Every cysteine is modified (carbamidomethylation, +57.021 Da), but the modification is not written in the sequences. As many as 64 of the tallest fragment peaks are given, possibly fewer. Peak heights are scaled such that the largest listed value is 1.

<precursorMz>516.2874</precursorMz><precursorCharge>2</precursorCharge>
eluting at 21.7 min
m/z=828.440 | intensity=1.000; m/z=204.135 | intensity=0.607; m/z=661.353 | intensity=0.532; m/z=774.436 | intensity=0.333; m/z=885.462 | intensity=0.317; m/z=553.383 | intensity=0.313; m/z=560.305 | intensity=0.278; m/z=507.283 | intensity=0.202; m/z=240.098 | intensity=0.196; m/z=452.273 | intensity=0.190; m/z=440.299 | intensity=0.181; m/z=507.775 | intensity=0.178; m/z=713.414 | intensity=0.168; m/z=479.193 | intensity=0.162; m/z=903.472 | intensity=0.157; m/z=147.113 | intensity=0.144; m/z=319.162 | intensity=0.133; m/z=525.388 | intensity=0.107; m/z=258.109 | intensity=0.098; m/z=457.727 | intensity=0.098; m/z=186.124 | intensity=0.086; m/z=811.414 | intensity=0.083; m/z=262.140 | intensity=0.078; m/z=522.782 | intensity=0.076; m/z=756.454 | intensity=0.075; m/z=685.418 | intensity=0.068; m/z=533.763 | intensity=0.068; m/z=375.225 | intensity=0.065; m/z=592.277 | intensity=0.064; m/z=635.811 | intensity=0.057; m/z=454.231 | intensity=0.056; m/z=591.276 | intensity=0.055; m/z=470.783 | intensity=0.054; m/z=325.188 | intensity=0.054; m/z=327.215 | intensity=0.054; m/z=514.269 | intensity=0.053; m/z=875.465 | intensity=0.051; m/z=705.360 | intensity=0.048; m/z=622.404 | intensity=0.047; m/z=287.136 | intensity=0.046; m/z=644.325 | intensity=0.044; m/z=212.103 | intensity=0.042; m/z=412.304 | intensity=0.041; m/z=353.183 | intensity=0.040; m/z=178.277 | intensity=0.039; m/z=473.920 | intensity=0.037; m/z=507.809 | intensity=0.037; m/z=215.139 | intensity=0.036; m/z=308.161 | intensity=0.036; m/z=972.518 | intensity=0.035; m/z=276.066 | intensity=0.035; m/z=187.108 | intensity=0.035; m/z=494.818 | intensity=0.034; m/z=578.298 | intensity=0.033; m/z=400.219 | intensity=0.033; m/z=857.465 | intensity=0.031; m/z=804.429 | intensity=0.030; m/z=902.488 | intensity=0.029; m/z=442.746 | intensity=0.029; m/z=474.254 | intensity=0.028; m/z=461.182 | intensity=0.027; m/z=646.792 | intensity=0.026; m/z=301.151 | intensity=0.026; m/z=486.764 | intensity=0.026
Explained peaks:
mz,ion
147.113,y1 +K
204.135,y2 +G
319.162,y3 +D
479.193,y4 +C
240.098,y4++
592.277,y5 +L
705.360,y6 +L
353.183,y6++
804.429,y7 +V
875.465,y8 +A
327.215,b3 +RAV
440.299,b4 +L
553.383,b5 +L
713.414,b6 +C
828.440,b7 +D
885.462,b8 +G
186.124,y2-H2O
187.108,y2-NH3
301.151,y3-H2O
461.182,y4-H2O
811.414,b7-NH3
412.304,a4
525.388,a5
685.418,a6
857.465,a8
507.283,precursor-H2O++
507.775,precursor-NH3++
276.066,internal-CD
Candidates: {"RAVLLCDGK": "almost certain, 99%"}
Calculated monoisotopic mass: 1030.5593 Da
Bonds covered: 8 of 8
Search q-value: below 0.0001

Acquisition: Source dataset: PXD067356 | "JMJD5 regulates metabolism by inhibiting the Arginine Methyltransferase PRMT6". The study's record names Homo sapiens and Mus musculus. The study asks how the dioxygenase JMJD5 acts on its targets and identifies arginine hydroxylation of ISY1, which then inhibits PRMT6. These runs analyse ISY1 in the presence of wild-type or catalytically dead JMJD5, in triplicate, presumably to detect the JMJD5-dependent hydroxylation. Recorded for this sample: genotype: JMJD5 wild type. Proteolytic enzyme: trypsin. Fragment spectra were generated by HCD and measured on Orbitrap Fusion Lumos.